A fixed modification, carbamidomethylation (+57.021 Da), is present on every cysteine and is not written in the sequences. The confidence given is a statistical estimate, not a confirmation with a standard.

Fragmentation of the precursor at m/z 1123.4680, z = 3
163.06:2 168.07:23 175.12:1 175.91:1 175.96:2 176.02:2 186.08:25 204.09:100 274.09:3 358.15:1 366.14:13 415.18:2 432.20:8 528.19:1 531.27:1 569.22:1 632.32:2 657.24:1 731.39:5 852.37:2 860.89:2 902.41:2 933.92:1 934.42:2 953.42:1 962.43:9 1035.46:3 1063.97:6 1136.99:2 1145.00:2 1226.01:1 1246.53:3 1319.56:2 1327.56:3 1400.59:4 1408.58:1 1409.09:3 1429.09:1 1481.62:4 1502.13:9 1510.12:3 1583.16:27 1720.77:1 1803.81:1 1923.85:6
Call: HYTN[Glycan:HexNAc6Hex3]SSQDVTVPCR
Chance of being right: 0.90
Mods: an N-glycan of composition HexNAc6Hex3 on N4; Formula: C134H214N28O70S; Precursor mass error: +1.6 ppm; Explained intensity: 63%; Bond coverage: 5 of 13; Residues the ladder does not order: H1-D8, P12-C13
What each peak is:
163.06:2(?) 168.07:23(oxonium HexNAc-2H2O) 175.12:1(y(1)) 175.91:1(?) 175.96:2(?) 176.02:2(?) 186.08:25(oxonium HexNAc-H2O) 204.09:100(oxonium HexNAc) 274.09:3(?) 358.15:1(?) 366.14:13(oxonium HexHexNAc) 415.18:2(y(3)-NH3) 432.20:8(y(3)) 528.19:1(oxonium Hex2HexNAc) 531.27:1(y(4)) 569.22:1(?) 632.32:2(y(5)) 657.24:1(?) 731.39:5(y(6)) 852.37:2(?) 860.89:2(?) 902.41:2(?) 933.92:1(Y1 2+) 934.42:2(Y1 2+ iso1) 953.42:1(?) 962.43:9(?) 1035.46:3(Y2 2+) 1063.97:6(?) 1136.99:2(?) 1145.00:2(?) 1226.01:1(?) 1246.53:3(?) 1319.56:2(?) 1327.56:3(?) 1400.59:4(?) 1408.58:1(?) 1409.09:3(?) 1429.09:1(?) 1481.62:4(?) 1502.13:9(?) 1510.12:3(?) 1583.16:27(?) 1720.77:1(?) 1803.81:1(?) 1923.85:6(?)

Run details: Protease: trypsin. Fragmentation type: HCD.